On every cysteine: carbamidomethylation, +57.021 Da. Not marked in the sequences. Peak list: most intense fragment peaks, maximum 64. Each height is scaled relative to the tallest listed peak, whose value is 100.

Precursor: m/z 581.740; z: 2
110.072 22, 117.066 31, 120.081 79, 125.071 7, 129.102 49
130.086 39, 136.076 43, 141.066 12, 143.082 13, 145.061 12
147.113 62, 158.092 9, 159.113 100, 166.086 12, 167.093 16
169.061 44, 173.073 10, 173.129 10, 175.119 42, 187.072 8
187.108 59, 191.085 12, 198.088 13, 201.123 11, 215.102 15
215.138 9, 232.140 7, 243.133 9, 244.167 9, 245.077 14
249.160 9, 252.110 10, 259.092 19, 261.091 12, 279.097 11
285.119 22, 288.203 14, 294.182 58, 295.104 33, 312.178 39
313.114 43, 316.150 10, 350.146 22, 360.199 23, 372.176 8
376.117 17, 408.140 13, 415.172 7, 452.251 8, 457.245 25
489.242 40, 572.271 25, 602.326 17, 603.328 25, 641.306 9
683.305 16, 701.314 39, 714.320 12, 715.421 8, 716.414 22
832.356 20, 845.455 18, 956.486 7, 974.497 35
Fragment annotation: {"y1+": 147.113, "y2+": 294.182, "y3+": 457.245, "y4+": 572.271, "y5+": 701.314, "y6+": 832.356, "b2+": 187.072, "y1-H2O+": 129.102, "y1-NH3+": 130.086, "y5-H2O+": 683.305, "b2-H2O+": 169.061, "b4-H2O+": 313.114, "int. MED": 376.117, "int. EDY": 408.140, "immonium F": 120.081, "immonium Y": 136.076}
Proposed peptide: EGGSMEDYFK
Estimated probability: 0.99
PTMs: none | Molecular formula: C50H71N11O19S | Monoisotopic mass: 1161.4648 Da | Explained intensity: 39% | Bonds covered: 7 of 9 | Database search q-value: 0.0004 | Measured neutral mass: 1161.465 Da | Order not fixed by the main ion series: E1-G2, G3-S4

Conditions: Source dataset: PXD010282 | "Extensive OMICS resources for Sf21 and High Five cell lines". Organisms in this study: Spodoptera frugiperda and Trichoplusia ni. Conditions of this sample: strain: Sf21; material: cells; extract: tryptic peptides, high pH reversed-phase prefractionated; method: MaxQuant Andromeda peak list, HCD FTMS. Cleaved with trypsin. Multiply charged fragments may be listed at their singly charged m/z, since the data were charge-deconvoluted.